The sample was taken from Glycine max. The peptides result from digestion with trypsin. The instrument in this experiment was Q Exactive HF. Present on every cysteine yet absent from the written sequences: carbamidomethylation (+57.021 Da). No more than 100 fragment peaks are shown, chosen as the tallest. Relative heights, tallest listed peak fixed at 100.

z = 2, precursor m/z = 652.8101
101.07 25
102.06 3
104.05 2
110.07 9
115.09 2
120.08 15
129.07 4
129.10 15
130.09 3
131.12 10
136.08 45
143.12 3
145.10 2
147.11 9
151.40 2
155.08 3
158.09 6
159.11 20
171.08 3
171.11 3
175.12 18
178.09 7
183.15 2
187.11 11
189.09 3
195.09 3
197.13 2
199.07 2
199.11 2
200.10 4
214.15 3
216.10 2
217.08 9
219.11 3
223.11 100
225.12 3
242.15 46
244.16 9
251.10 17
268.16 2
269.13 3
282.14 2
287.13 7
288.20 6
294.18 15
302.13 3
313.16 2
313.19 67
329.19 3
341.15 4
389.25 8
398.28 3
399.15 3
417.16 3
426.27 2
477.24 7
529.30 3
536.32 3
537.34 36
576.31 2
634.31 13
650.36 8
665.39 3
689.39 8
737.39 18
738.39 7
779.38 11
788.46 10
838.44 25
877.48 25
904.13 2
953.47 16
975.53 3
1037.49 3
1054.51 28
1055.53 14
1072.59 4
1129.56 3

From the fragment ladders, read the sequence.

Precursor m/z 652.8101, charge 2+, neutral mass 1303.606 Da.

y ions: C-terminus first, starting mass water plus a proton (19.018):
y1 175.12: +156.10 = R
y2 288.20: +113.08 = L/I
y3 389.25: +101.05 = T
y4 536.32: +147.07 = F
y5 650.36: +114.04 = N
y6 737.39: +87.03 = S
y7 838.44: +101.05 = T
y8 953.47: +115.03 = D
y9 1054.51: +101.04 = T
The gap from the last y ion to the whole peptide (MH+) is 250.10, which corresponds to a gap consistent with S + Y

So far the sequence reads [250.10]TDTSNFTLR, with masses in place of the unread parts. L stands for leucine or isoleucine, which have the same mass.

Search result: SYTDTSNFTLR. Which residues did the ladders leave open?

SY weighs 250.095, for the gap of 250.10.
Peptide mass: 1303.604 Da (calculated).

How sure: very high
Interpreted peaks:
223.11 → a2
136.08 → imm(Y)
1054.51 → y9
838.44 → y7
175.12 → y1
737.39 → y6
251.10 → b2
953.47 → y8
120.08 → imm(F)
650.36 → y5
389.25 → y3
477.24 → y8^2
288.20 → y2
158.09 → y1-NH3
1037.49 → y9-NH3
536.32 → y4